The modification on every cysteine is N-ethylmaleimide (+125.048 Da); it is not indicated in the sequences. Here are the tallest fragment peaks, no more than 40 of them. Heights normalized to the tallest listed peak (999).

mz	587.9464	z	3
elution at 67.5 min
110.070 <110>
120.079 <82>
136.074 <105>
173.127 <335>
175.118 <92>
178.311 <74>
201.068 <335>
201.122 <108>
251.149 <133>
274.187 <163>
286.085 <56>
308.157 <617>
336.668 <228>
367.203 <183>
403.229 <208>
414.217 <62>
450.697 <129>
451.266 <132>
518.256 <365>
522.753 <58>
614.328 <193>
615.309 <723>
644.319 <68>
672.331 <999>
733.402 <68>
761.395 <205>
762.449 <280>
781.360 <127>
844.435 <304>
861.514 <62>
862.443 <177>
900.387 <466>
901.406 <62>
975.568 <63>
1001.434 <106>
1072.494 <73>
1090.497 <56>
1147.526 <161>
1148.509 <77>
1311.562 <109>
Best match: SLIHYFTCGPDEVR - very strong, 99%
Modifications: only the fixed ones
Molecular formula: C79H116N20O24S
Monoisotopic mass: 1760.8192 Da
Share of listed intensity explained: 84%
Bond coverage: 11 of 13
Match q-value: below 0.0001
Residues whose order the peaks leave open: S1-L2, I3-H4
Explained peaks:
y1 175.12
y2 274.19
y3 403.23
y4 518.26
y5 615.31
y5++ 308.16
y6 672.33
y6++ 336.67
y7 900.39
y7++ 450.70
y8 1001.43
y9 1148.51
y10 1311.56
y12++ 781.36
b2 201.12
b4 451.27
b5 614.33
b6 761.40
b7 862.44
b8 1090.50
b9 1147.53
b7-H2O 844.44
b8-H2O 1072.49
a2 173.13
a6 733.40
int. IH 251.15
int. CG 286.09
Imm-H 110.07
Imm-F 120.08
Imm-Y 136.07

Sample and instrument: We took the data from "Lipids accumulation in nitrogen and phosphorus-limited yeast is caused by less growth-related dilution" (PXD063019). Species listed for the study: Yarrowia lipolytica and Rhodotorula toruloides. The sample: strain: IFO0880; material: cells; method: label-free data-dependent acquisition, Orbitrap Fusion Lumos. The peptides result from digestion with trypsin. Fragmentation: HCD.